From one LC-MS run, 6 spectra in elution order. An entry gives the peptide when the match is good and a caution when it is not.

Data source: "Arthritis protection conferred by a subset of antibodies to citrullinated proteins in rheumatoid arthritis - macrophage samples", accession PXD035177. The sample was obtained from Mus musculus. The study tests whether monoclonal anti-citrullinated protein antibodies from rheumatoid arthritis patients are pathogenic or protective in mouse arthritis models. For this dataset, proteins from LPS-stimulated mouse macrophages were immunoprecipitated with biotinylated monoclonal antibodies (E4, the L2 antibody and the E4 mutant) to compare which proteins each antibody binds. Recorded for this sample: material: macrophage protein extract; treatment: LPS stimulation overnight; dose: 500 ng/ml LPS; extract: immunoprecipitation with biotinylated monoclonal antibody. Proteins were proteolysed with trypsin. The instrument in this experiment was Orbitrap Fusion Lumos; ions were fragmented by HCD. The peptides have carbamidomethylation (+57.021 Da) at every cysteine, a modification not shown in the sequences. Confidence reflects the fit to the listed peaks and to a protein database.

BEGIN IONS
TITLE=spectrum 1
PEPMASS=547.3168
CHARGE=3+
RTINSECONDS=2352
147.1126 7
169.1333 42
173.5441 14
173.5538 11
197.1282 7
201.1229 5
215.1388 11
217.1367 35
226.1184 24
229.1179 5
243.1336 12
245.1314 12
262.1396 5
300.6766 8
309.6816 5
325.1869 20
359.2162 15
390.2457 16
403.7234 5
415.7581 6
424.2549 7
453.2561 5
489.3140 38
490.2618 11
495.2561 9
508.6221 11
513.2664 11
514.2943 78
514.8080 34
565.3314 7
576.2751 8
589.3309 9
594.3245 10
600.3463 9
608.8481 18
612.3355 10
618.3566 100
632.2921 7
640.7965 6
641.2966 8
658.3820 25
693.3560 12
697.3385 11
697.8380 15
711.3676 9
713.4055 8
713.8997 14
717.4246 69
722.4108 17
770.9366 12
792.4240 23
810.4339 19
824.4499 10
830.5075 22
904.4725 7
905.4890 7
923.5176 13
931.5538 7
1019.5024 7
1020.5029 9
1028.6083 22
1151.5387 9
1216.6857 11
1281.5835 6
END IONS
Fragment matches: 147.11 y1+, 565.33 y9++, 1216.69 y10+, 608.85 y10++, 658.38 y11++, 722.41 y12++, 770.94 y13++, 514.29 y13+++, 197.13 b2+, 325.19 b3+, 424.25 b4+, 713.41 y12-H2O++, 713.90 y12-NH3++, 169.13 a2+
Candidate: VPQVSLQHEHPLKK (prob. 0.50); other (prob. 0.50)
Neutral mass: 1638.929 Da

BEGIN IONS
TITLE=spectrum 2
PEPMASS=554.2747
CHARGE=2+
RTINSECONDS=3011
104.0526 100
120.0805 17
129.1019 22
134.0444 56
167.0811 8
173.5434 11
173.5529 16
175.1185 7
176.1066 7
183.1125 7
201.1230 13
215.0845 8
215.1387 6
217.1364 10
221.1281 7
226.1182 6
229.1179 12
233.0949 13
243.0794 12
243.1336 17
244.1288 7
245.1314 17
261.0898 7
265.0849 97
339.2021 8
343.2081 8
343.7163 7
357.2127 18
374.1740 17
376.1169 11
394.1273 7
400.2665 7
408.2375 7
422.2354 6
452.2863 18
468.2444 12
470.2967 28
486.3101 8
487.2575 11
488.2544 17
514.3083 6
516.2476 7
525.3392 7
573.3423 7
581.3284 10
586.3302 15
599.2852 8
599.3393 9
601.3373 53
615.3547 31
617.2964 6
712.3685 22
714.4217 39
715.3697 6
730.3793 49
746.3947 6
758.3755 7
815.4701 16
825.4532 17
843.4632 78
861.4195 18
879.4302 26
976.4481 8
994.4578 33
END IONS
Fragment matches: 134.04 y1+, 265.08 y2+, 394.13 y3+, 879.43 y7+, 994.46 y8+, 229.12 b2+, 357.21 b3+, 470.30 b4+, 601.34 b5+, 714.42 b6+, 843.46 b7+, 422.24 b7++, 376.12 y3-H2O+, 861.42 y7-H2O+, 976.45 y8-H2O+, 339.20 b3-H2O+, 452.29 b4-H2O+, 825.45 b7-H2O+, 201.12 a2+, 573.34 a5+, 815.47 a7+, 215.14 int. IE-CO, 217.14 int. LM-CO, 233.09 int. EM-CO, 243.08 int. EM-H2O, 243.13 int. IE, 244.13 int. DK, 245.13 int. LM, 261.09 int. EM, 374.17 int. MIE, 486.31 int. KLMI, 487.26 int. LMIE, 488.25 int. DKLM, 104.05 immonium M
Candidate: IDKLMIEMD (prob. 0.99)
Modifications: none
Intensity explained: 70%
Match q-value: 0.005
Neutral mass: 1106.535 Da
Order not fixed by the main ion series: none

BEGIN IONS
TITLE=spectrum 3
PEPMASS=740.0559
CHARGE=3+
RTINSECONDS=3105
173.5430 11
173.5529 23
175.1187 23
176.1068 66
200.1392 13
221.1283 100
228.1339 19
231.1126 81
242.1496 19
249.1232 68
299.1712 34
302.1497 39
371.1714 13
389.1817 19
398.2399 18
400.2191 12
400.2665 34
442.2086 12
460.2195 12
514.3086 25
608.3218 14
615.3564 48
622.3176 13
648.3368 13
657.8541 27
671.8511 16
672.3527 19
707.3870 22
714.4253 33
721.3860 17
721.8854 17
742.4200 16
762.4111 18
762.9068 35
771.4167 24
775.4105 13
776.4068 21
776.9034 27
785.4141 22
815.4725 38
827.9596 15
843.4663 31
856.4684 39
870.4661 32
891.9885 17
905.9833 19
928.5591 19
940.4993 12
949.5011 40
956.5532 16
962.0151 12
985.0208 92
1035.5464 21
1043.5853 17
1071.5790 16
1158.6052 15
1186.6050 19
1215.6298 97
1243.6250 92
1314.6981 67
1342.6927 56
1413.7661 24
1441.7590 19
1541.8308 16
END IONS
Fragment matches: -
Candidate: no peptide assigned
Neutral mass: 2217.146 Da

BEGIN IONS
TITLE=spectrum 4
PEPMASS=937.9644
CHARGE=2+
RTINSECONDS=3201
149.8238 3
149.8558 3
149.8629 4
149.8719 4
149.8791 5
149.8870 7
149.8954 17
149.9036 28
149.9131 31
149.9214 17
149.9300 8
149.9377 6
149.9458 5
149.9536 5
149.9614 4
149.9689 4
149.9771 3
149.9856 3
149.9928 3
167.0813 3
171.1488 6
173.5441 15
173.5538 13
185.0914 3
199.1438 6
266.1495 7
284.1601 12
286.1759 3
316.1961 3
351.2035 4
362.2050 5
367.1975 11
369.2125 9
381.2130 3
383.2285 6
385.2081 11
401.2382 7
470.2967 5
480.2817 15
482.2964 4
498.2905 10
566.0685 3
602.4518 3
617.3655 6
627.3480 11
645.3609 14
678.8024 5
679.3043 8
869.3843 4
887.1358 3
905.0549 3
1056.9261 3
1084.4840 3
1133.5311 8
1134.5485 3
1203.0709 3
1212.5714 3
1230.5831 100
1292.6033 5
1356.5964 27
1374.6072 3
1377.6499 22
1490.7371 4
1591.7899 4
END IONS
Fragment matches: 362.21 y3+, 1133.53 y10+, 1230.58 y11+, 1377.65 y12+, 1490.74 y13+, 1591.79 y14+, 185.09 b2+, 284.16 b3+, 385.21 b4+, 498.29 b5+, 645.36 b6+, 1212.57 y11-H2O+, 167.08 b2-H2O+, 266.15 b3-H2O+, 367.20 b4-H2O+, 480.28 b5-H2O+, 627.35 b6-H2O+, 470.30 a5+, 617.37 a6+, 401.24 int. SVTL
Candidate: PSVTLFPPSSEELETNK (prob. 0.90)
Modifications: none
Intensity explained: 47%
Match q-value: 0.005
Neutral mass: 1873.914 Da
Order not fixed by the main ion series: P1-S2, P8-E14, T15-K17

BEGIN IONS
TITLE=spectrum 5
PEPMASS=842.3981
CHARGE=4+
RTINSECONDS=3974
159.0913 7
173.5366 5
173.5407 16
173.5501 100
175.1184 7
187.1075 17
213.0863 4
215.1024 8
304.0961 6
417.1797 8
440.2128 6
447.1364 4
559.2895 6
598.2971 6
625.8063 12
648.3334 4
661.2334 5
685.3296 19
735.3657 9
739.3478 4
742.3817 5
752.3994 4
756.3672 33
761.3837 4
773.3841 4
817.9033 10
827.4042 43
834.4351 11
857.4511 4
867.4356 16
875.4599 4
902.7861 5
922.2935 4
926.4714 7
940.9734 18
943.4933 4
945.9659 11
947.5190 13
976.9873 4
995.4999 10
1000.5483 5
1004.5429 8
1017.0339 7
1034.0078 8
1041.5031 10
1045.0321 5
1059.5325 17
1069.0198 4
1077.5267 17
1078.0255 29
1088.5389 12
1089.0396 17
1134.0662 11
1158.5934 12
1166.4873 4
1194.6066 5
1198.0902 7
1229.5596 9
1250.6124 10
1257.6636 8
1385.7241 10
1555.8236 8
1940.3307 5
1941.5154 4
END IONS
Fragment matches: 175.12 y1+, 817.90 y14++, 867.44 y15++, 940.97 y16++, 1034.01 y17++, 1077.53 y18++, 1134.07 y19++, 1198.09 y20++, 902.79 y23+++, 215.10 b2+, 661.23 b6+, 1069.02 y18-NH3++, 187.11 a2+, 440.21 int. PDVQ, 447.14 int. SEDD, 159.09 immonium W, 1078.03 y18++ M+1
Candidate: DVSEDDPDVQISWFVNNVEVHTAQTQTHR (prob. 0.90)
Modifications: none
Intensity explained: 25%
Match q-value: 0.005
Neutral mass: 3365.563 Da
Order not fixed by the main ion series: D1-V2, S3-D6, P7-V9, N16-H28

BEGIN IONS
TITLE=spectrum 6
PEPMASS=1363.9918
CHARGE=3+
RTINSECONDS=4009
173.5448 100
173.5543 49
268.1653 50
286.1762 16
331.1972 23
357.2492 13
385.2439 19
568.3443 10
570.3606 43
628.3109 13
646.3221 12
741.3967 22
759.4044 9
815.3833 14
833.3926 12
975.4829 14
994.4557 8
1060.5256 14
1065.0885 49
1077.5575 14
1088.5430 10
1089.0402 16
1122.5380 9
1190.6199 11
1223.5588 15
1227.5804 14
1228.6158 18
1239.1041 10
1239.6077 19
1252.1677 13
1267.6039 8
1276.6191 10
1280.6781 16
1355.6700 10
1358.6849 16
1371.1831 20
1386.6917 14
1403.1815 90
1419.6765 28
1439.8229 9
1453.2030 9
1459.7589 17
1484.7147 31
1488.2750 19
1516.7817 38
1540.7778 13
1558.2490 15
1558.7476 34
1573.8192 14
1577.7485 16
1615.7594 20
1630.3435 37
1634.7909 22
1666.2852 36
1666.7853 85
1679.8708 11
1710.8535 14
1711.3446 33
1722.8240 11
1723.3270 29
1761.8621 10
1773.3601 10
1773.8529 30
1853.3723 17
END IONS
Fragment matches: 331.20 y3+, 994.46 y9+, 1223.56 y11+, 1419.68 y13+, 1577.75 y15+, 1276.62 y23++, 1403.18 y26++, 1558.25 y28++, 1615.76 y29++, 1666.29 y30++, 1722.82 y31++, 1773.36 y32++, 1853.37 y33++, 286.18 b3+, 385.24 b4+, 646.32 b6+, 759.40 b7+, 975.48 b9+, 1122.54 b10+, 1355.67 y13-CH4SO+, 1371.18 y26-CH4SO++, 268.17 b3-H2O+, 628.31 b6-H2O+, 741.40 b7-H2O+, 1267.60 b11-H2O+, 357.25 a4+, 1558.75 y28++ M+1, 1666.79 y30++ M+1, 1723.33 y31++ M+1, 1773.85 y32++ M+1
Candidate: ATLVCTITDFYPGVVTVDW[+31.9898]KVDGTPVTQGM[+15.9949]ETTQPSK (prob. 0.35); other (prob. 0.65)
Neutral mass: 4088.954 Da